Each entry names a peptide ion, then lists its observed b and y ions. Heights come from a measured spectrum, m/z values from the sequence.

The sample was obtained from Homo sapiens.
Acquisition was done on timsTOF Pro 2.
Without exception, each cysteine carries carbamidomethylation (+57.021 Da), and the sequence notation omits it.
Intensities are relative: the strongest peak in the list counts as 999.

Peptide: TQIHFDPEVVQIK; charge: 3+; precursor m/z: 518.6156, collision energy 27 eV
244.166 | 280 y4 2+
260.197 | 507 y2
371.680 | 416 b6 2+
388.255 | 257 y3
406.747 | 636 y7 2+
464.261 | 348 y8 2+
480.257 | 598 b4
484.727 | 386 b8 2+
487.324 | 999 y4
534.261 | 462 b9 2+
586.392 | 795 y5
606.325 | 696 y10 2+
627.325 | 250 b5
662.867 | 166 y11 2+
715.435 | 76 y6
726.896 | 166 y12 2+
742.352 | 272 b6
812.488 | 76 y7
839.405 | 83 b7
968.447 | 409 b8
1074.583 | 166 y9

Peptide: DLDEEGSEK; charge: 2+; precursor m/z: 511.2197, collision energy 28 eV
276.155 | 479 y2
344.145 | 999 b3
420.209 | 916 y4
549.251 | 666 y5
678.294 | 978 y6
793.321 | 833 y7

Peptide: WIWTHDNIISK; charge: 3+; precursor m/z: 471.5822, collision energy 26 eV
413.725 | 413 y7 2+
464.248 | 573 y8 2+
477.217 | 999 b7 2+
557.288 | 733 y9 2+
574.356 | 639 y5
689.383 | 546 y6
927.489 | 613 y8

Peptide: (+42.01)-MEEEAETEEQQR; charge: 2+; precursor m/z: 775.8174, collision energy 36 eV
431.236 | 879 y3
432.144 | 559 b3
560.279 | 519 y4
561.186 | 999 b4
632.223 | 200 b5
689.321 | 559 y5
790.369 | 539 y6
919.412 | 200 y7
1119.491 | 719 y9

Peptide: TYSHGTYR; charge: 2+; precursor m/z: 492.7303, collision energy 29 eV
265.118 | 364 b2
338.182 | 97 y2
352.150 | 47 b3
439.230 | 275 y3
489.209 | 140 b4
496.251 | 999 y4
633.310 | 487 y5
647.278 | 89 b6
720.342 | 880 y6
810.342 | 97 b7
883.406 | 85 y7

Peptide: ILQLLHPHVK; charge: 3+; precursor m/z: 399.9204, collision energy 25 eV
246.181 | 414 y2
355.234 | 500 b3
383.240 | 557 y3
480.293 | 999 y4
486.293 | 143 y8 2+
542.835 | 728 y9 2+
617.352 | 728 y5
730.436 | 771 y6
843.520 | 885 y7

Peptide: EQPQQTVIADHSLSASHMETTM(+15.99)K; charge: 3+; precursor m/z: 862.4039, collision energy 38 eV
258.108 | 946 b2
395.196 | 719 y3
496.244 | 175 y4
569.747 | 894 y10 2+
625.286 | 999 y5
669.805 | 683 y12 2+
712.326 | 824 b6
738.334 | 806 y13 2+
811.394 | 999 b7
937.443 | 473 y17 2+
980.418 | 193 y8
1045.484 | 175 b19 2+
1164.552 | 789 y21 2+

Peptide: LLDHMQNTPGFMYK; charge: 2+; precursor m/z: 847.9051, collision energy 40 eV
227.175 | 437 b2
310.176 | 999 y2
441.217 | 250 y3
479.261 | 660 b4
588.285 | 330 y4
610.302 | 89 b5
645.307 | 196 y5
738.360 | 294 b6
742.359 | 544 y6
843.407 | 178 y7
852.403 | 89 b7
953.451 | 348 b8
957.450 | 205 y8
1085.508 | 205 y9
1107.525 | 205 b10
1216.549 | 89 y10
1385.634 | 98 b12

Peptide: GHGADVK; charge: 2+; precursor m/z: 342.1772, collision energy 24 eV
246.181 | 999 y2
252.109 | 85 b3
323.146 | 632 b4
432.245 | 230 y4
438.173 | 580 b5
489.267 | 444 y5
537.242 | 188 b6

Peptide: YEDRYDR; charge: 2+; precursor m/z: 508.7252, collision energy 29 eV
290.146 | 721 y2
293.113 | 434 b2
408.140 | 191 b3
453.209 | 808 y3
564.241 | 304 b4
609.310 | 104 y4
724.337 | 191 y5
727.305 | 235 b5
842.332 | 999 b6
853.380 | 122 y6

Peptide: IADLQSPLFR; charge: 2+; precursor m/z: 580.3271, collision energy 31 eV
300.155 | 726 b3
322.187 | 620 y2
413.239 | 318 b4
532.324 | 999 y4
619.356 | 726 y5
747.415 | 696 y6
860.499 | 711 y7
975.526 | 848 y8
1046.563 | 545 y9